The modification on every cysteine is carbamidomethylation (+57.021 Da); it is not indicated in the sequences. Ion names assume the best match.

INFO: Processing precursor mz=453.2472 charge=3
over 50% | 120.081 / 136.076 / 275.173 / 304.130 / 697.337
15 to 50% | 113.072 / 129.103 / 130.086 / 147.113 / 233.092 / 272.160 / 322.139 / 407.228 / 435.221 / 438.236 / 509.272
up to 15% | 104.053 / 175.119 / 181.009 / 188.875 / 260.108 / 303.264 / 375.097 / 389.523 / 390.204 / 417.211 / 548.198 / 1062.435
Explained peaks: 104.053 (imm(M)), 129.103 (y1-18), 130.086 (y1-17), 136.076 (imm(Y)), 147.113 (y1), 233.092 (b2-18), 260.108 (int. GMA), 272.160 (int. SAL), 275.173 (y3), 304.130 (b3-18), 322.139 (b3), 407.228 (a4), 417.211 (b4-18), 435.221 (b4), 438.236 (y4), 509.272 (y5), 697.337 (y7)
Best match: YSALIIGMAYGAK (prob. 99%)
Bonds covered: 7 of 12; Protein: ATP synthase F(0) complex subunit e, mitochondrial (Atp5me, Q06185); Position in protein: 16-28; Species: Mus musculus; Precursor neutral mass: 1356.720 Da; Order taken from the database: Y1-A3, G7-M8, G11-A12

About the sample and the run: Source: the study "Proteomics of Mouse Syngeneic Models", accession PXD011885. Organism(s): Mus musculus. Lysis in 100 mM sodium carbonate; 20,000 g pellet as membrane fraction solubilised in RIPA; FASP digestion with trypsin/LysC; nano-LC C18 EASY-Spray column on Q Exactive, label-free (LFQ). Experimental condition: strain: A20; tumor type: B cell lymphoma; extract: membrane-enriched fraction. Peptides were generated by digestion with trypsin. The fragmentation method was HCD, and the measurements were made on Q Exactive.